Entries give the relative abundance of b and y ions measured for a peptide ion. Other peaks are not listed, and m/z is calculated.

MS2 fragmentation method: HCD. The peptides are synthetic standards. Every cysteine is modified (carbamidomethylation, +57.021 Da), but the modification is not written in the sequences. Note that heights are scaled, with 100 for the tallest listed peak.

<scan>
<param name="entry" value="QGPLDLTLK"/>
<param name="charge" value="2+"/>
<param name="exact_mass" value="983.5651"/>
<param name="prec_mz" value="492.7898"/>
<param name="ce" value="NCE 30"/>
<mz>147.113 186.087 260.197 361.245 400.250 428.761 474.329 589.356 702.440 799.492 838.467 856.514</mz>
<RelativeIntensity>37.0 11.0 22.0 24.0 67.0 4.0 53.0 100.0 27.0 44.0 3.0 16.0</RelativeIntensity>
<label>"y1" "b2" "y2" "y3" "y7 2+" "y8 2+" "y4" "y5" "y6" "y7" "b8" "y8"</label>
</scan>

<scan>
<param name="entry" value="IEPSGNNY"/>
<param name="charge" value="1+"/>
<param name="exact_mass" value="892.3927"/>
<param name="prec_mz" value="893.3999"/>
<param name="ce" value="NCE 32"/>
<mz>182.081 243.134 296.124 410.167 467.188 554.221 651.273</mz>
<RelativeIntensity>2.0 8.0 10.0 3.0 4.0 5.0 100.0</RelativeIntensity>
<label>"y1" "b2" "y2" "y3" "y4" "y5" "y6"</label>
</scan>

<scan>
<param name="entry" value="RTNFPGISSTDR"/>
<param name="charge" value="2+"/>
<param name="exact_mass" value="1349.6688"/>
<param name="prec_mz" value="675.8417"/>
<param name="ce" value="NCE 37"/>
<mz>175.119 290.146 372.199 391.194 393.716 416.712 478.226 519.267 565.258 673.342 678.342 735.363 786.426 832.416 873.458 960.490 979.484 1061.537 1093.527 1176.564 1194.575</mz>
<RelativeIntensity>100.0 3.0 6.0 3.0 2.0 4.0 3.0 19.0 9.0 19.0 3.0 7.0 12.0 43.0 9.0 5.0 8.0 5.0 13.0 37.0 22.0</RelativeIntensity>
<label>"y1" "y2" "b3" "y3" "b7 2+" "y8 2+" "y4" "b4" "y5" "b6" "y6" "y7" "b7" "y8" "b8" "b9" "y9" "b10" "y10" "b11" "y11"</label>
</scan>

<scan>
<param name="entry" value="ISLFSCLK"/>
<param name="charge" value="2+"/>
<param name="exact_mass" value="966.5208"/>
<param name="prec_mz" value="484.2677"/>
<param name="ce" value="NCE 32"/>
<mz>147.113 201.123 260.197 314.207 384.210 420.228 507.260 654.328 708.339 767.412 854.444</mz>
<RelativeIntensity>5.0 40.0 8.0 1.0 2.0 15.0 47.0 69.0 1.0 62.0 100.0</RelativeIntensity>
<label>"y1" "b2" "y2" "b3" "y6 2+" "y3" "y4" "y5" "b6" "y6" "y7"</label>
</scan>

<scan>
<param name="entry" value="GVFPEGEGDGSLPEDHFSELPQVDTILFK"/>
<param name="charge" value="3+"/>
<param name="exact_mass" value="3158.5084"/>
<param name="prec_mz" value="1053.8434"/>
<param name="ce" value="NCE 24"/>
<mz>157.097 294.181 304.166 401.218 407.265 530.805 587.282 621.397 716.325 837.448 894.962 1008.010 1050.463 1060.604 1064.552 1136.578 1145.511 1173.688 1194.092 1222.603 1287.124 1315.635 1380.156 1389.762 1428.682 1502.217 1536.831</mz>
<RelativeIntensity>5.6 5.6 19.4 2.8 2.8 8.3 2.8 5.6 8.3 8.3 2.8 36.1 11.1 41.7 5.6 19.4 5.6 5.6 5.6 30.5 8.3 30.5 8.3 8.3 100.0 5.6 5.6</RelativeIntensity>
<label>"b2" "y2" "b3" "b4" "y3" "y9 2+" "b6" "y5" "b7" "y14 2+" "y15 2+" "y17 2+" "b20 2+" "y9" "y18 2+" "y20 2+" "b12" "y10" "y21 2+" "y22 2+" "y23 2+" "y24 2+" "y25 2+" "y12" "y26 2+" "y27 2+" "y13"</label>
</scan>

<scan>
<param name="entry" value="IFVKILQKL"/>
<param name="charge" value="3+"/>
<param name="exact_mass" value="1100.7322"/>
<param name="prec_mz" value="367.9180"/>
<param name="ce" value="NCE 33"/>
<mz>132.102 260.197 261.160 371.763 388.255 488.323 494.831 501.340 601.407 614.424 742.519 841.587</mz>
<RelativeIntensity>15.0 100.0 14.0 28.0 32.0 44.0 6.0 53.0 17.0 46.0 61.0 7.0</RelativeIntensity>
<label>"y1" "y2" "b2" "y6 2+" "y3" "b4" "y8 2+" "y4" "b5" "y5" "y6" "y7"</label>
</scan>